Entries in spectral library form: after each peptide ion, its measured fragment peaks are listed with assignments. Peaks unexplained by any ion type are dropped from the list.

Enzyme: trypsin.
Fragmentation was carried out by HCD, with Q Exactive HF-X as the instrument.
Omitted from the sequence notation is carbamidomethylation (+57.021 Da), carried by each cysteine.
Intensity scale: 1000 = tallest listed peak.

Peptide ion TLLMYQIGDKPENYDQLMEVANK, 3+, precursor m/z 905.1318
101.073 152 "immonium Q"
129.104 484 "y1-H2O"
130.088 130 "y1-NH3"
136.078 283 "immonium Y"
147.115 337 "y1"
187.147 959 "a2"
215.142 1000 "b2"
261.159 213 "y2"
328.228 719 "b3"
332.198 286 "y3"
431.268 192 "y4"
560.318 148 "y5"
691.348 220 "y6"
925.947 376 "y16^2"
982.491 346 "y17^2"
1038.000 174 "y18-NH3^2"
1046.522 167 "y18^2"
1047.530 213 "y9"
1128.053 416 "y19^2"
1193.575 291 "y20^2"
1250.123 245 "y21^2"
1307.623 139 "y11-NH3"
How sure: 90%

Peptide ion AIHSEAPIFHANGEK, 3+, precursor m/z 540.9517
102.057 92 "immonium E"
110.073 1000 "immonium H"
120.083 371 "immonium F"
129.104 360 "y1-H2O"
130.088 215 "y1-NH3"
147.115 317 "y1"
157.136 286 "a2"
304.182 103 "b3-H2O"
322.192 210 "b3"
328.165 199 "y6^2"
353.685 173 "b7^2"
401.702 110 "y7^2"
425.183 175 "int HSEA"
447.226 145 "y4"
479.576 421 "y13^3"
506.773 215 "y9^2"
518.264 334 "y5"
609.307 304 "b6"
650.328 107 "y12^2"
655.325 322 "y6"
802.395 245 "y7"
1012.531 136 "y9"
How sure: 99%

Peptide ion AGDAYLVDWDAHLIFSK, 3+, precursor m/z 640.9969
101.073 140 "a2"
110.073 164 "immonium H"
120.083 920 "immonium F"
129.068 315 "b2"
129.104 716 "y1-H2O"
130.089 124 "y1-NH3"
136.078 635 "immonium Y"
147.115 259 "y1"
159.094 400 "immonium W"
185.168 281 "int LV-CO"
207.115 169 "int AY-CO"
213.163 105 "int LV"
234.149 237 "y2"
235.111 233 "int AY"
244.096 1000 "b3"
249.163 317 "int YL-CO"
274.123 163 "int DW-CO"
277.159 298 "int YL"
287.139 242 "a4"
302.117 132 "int DW"
315.134 292 "b4"
348.196 125 "int AYL"
350.140 168 "int DAY"
381.219 309 "y3"
494.305 146 "y4"
558.803 221 "y9^2"
607.395 101 "y5"
616.318 314 "y10^2"
665.852 365 "y11^2"
722.399 226 "y12^2"
744.453 134 "y6"
803.930 105 "y13^2"
815.489 180 "y7"
930.516 202 "y8"
1116.594 164 "y9"
1231.628 399 "y10"
1330.698 172 "y11"
How sure: 99%

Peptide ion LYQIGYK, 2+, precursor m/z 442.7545
101.073 89 "immonium Q"
129.104 291 "y1-H2O"
130.088 164 "y1-NH3"
136.078 1000 "immonium Y"
147.115 367 "y1"
249.163 641 "a2"
277.157 94 "b2"
310.180 90 "y2"
367.203 312 "y3"
462.242 71 "int YQIG"
480.287 254 "y4"
591.323 346 "y5-NH3"
608.347 306 "y5"
771.414 439 "y6"
How sure: 99%

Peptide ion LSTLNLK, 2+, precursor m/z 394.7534
129.104 213 "y1-H2O"
147.115 29 "y1"
173.131 1000 "a2"
201.126 176 "b2"
260.200 35 "y2"
284.165 21 "b3-H2O"
329.186 41 "int TLN"
357.219 22 "y3-NH3"
374.246 61 "y3"
416.220 40 "int STLN"
487.330 41 "y4"
529.303 20 "b5"
588.378 145 "y5"
657.402 15 "y6-H2O"
675.413 212 "y6"
How sure: 99%